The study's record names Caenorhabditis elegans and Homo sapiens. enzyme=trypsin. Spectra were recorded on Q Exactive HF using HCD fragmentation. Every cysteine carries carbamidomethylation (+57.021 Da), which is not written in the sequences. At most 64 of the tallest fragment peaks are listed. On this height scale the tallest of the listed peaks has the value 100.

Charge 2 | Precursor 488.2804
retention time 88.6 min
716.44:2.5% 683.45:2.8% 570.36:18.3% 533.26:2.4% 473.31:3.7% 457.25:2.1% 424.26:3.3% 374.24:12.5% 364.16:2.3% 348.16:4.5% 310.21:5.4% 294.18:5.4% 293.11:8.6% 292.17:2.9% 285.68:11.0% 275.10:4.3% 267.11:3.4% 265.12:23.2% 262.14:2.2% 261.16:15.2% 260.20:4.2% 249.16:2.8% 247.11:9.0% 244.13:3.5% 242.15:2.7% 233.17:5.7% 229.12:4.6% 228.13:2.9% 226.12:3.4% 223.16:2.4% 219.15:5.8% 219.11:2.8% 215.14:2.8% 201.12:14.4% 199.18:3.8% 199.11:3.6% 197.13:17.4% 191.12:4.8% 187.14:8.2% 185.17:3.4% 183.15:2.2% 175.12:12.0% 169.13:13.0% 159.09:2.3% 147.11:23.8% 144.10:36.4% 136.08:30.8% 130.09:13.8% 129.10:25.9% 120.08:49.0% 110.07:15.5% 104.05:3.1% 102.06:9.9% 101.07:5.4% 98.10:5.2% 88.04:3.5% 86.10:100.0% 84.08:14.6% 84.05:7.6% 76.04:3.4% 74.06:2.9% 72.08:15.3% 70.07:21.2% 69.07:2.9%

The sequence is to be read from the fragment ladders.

The precursor ion (m/z 488.2804, charge 2+) has a neutral mass of 974.546 Da.

y ladder from the C-terminus, baseline water + proton = 19.018:
y1 147.11: +128.09 = K
y2 261.16: +114.05 = N
y3 374.24: +113.08 = L/I
y4 473.31: +99.07 = V
y5 570.36: +97.05 = P
y6 683.45: +113.09 = L/I
From: last y ion; to: whole peptide (MH+); difference: 292.10 = possibly E + Y

Reading, N- to C-terminus: [292.10 Da]LPVLNK (unresolved stretches are given as masses). L = Leu or Ile.

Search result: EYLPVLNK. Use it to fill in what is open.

292.10: EY, 292.106 by calculation
Total: 974.544 Da calculated, 974.546 Da from the precursor.

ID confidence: very high
Assignments:
mz,ion
70.07,imm(P)
72.08,imm(V)
84.05,imm(E-H2O)
84.08,imm(K-NH3)
86.10,imm(L/I)
102.06,a1
129.10,y1-H2O
130.09,y1-NH3
136.08,imm(Y)
147.11,y1
169.13,int PV-CO
197.13,int PV
228.13,int LN
244.13,y2-NH3
261.16,y2
265.12,a2
275.10,b2-H2O
285.68,y5++
293.11,b2
310.21,int LPV
374.24,y3
424.26,int PVLN
473.31,y4
570.36,y5
683.45,y6